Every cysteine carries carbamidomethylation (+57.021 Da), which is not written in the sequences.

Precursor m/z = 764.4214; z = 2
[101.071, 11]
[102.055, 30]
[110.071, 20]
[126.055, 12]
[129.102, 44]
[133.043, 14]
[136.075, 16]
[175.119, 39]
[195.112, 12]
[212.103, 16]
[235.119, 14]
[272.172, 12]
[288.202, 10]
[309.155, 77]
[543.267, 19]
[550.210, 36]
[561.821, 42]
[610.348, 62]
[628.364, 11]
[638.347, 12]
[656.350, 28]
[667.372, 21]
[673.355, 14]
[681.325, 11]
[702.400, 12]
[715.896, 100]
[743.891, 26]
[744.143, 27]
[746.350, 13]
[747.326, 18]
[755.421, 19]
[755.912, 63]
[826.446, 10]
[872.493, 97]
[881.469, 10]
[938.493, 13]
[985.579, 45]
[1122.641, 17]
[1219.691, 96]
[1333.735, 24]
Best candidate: PPNPHIGINVNSIR, probability 99%
PTMs: none
Calculated monoisotopic mass: 1526.8318 Da
Intensity explained: 70%
Cleavages seen: 8 of 13
Residues whose order the peaks leave open: G7-S12
Fragment annotation: y1 175.12; y2 288.20; y8 872.49; y9 985.58; y10 1122.64; y10²⁺ 561.82; y11 1219.69; y11²⁺ 610.35; y12 1333.74; y12²⁺ 667.37; y13²⁺ 715.90; b2 195.11; b3 309.16; b5 543.27; b6 656.35; precursor-H2O²⁺ 755.42; precursor-NH3²⁺ 755.91; int(PN) 212.10; int(PH) 235.12; H immonium 110.07

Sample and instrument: Sample details: material: tempeh; extract: SDS lysate, S-Trap tryptic peptides. The digest was prepared with trypsin. Instrument and fragmentation method: Orbitrap Exploris 480, HCD.